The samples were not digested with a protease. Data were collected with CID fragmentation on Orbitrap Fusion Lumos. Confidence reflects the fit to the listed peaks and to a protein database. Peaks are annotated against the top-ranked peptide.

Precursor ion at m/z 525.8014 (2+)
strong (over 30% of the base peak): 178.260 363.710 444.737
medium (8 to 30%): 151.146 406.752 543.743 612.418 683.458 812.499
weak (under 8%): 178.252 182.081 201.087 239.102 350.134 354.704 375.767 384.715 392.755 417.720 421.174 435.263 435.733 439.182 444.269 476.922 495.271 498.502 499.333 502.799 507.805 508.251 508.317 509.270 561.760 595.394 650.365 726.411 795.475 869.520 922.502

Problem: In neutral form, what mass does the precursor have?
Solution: 1049.588 Da. Working: subtract the proton mass 1.00728 from the m/z, then multiply by 2.

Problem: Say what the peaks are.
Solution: b5 612.418, b7 812.499, b6 683.458, b7++ 406.752, y2 239.102, b8++ 435.263, y1 182.081, y4 439.182, b7-NH3 795.475, y8 922.502, b8 869.520, b4 499.333, y3-H2O 350.134, b5-NH3 595.394, y4-H2O 421.174

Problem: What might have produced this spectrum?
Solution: KRTLIAEGY (confidence 0.99)

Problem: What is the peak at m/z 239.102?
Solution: m/z 239.102 represents y2, namely the last 2 residues (GY), charge 1+.

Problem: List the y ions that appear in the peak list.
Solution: y1, y2, y4 and y8.